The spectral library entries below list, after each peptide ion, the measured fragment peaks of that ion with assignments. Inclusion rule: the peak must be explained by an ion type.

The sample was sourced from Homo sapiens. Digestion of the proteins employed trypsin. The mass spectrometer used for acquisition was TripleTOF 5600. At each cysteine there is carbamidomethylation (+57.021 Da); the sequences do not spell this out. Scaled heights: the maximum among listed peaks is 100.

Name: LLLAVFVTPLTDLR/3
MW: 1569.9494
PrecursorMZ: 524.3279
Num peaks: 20
86.094 7 imm. L/I
120.078 4 imm. F
211.143 3 int. PL
227.174 10 b2
288.203 24 y2
318.183 5 int. AVF
348.709 3 y6-H2O++
357.710 16 y6++
403.226 3 y3
408.239 6 y7++
427.217 4 int. PLTD
504.270 13 y4
522.302 3 y9-H2O++
617.358 6 y5
657.444 14 b6
696.416 4 y6-H2O
714.425 100 y6
756.512 10 b7
815.469 20 y7
914.524 5 y8
ID confidence: almost certain